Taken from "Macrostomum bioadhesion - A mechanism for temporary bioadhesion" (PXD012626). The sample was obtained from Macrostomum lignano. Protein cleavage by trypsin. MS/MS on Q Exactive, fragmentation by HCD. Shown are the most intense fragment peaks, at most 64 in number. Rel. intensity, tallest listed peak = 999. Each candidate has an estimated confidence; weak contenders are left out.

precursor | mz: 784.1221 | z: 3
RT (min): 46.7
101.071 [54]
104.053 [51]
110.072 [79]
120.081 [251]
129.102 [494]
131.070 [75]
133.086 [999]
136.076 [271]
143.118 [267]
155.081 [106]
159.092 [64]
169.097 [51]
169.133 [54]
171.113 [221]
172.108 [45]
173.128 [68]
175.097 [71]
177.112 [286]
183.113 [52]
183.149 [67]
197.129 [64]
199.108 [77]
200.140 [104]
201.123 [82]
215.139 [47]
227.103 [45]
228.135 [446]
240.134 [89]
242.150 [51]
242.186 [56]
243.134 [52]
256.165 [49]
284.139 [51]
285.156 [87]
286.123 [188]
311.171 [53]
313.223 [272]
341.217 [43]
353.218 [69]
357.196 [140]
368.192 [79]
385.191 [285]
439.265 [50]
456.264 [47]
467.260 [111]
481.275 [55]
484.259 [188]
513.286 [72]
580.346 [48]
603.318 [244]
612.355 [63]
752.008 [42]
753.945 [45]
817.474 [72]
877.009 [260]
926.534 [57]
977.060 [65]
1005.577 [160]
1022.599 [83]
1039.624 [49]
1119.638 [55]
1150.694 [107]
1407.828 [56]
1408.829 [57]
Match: IGGIGTVPVGRVETGILKPGMVVT
Match confidence: very likely
Modified residues: none
Chemical formula: C105H184N28O30S
Calculated mass: 2349.3454 Da
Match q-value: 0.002
Neutral mass: 2349.344 Da
Order taken from the database: I1-G2, P8-I16, L17-K18, P19-T24
Annotation:
  603.32 y6
  877.01 y17++
  926.53 y18++
  977.06 y19++
  1005.58 y20++
  171.11 b2
  228.14 b3
  341.22 b4
  753.95 b16++
  201.12 y2-H2O
  481.28 b6-H2O
  580.35 b7-H2O
  143.12 a2
  200.14 a3
  313.22 a4
  285.16 internal-GGIG
  286.12 internal-PGM
  353.22 internal-VPVG
  385.19 internal-PGMV
  484.26 internal-PGMVV
  104.05 imm M